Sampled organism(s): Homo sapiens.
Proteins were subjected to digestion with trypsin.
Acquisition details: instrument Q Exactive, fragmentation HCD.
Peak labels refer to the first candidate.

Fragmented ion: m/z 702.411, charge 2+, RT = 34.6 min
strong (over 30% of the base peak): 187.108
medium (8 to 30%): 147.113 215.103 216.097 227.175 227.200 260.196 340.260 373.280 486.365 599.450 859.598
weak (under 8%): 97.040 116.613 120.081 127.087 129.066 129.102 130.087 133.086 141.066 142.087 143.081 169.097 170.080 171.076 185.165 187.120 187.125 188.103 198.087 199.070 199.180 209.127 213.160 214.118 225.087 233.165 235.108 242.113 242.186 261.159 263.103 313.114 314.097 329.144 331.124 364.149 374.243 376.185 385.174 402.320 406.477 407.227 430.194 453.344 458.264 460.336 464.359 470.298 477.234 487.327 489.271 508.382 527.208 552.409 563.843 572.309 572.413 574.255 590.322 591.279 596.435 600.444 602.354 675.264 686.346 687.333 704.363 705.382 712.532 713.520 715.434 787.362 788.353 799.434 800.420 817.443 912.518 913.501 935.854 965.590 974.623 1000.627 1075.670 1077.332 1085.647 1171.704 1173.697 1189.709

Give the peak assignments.
ion	m/z
y1+	147.113
y2+	260.196
y3+	373.280
y4+	486.365
y5+	599.450
y6+	712.532
y7+	859.598
y8+	974.623
y9+	1075.670
y10+	1189.709
b2+	215.103
b3+	329.144
b4+	430.194
y1-H2O+	129.102
y1-NH3+	130.087
y2-H2O+	242.186
y10-H2O+	1171.704
b5-H2O+	527.208
b6-NH3+	675.264
b7-H2O+	787.362
b7-NH3+	788.353
a2+	187.108
int. NT-CO	188.103
int. NT-H2O	198.087
int. LL-CO	199.180
int. VN	214.118
int. NT	216.097
int. LL	227.175
int. FL-CO	233.165
int. DF-CO	235.108
int. FL	261.159
int. DF	263.103
int. NTD-H2O	313.114
int. NTD	331.124
int. LLI	340.260
int. TDF	364.149
int. FLL	374.243
int. DFL	376.185
int. LLIL	453.344
int. TDFL	477.234
int. FLLI	487.327
int. DFLL	489.271
imm(F)	120.081

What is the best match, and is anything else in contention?
DVNTDFLLILLK
Certainty: 0.99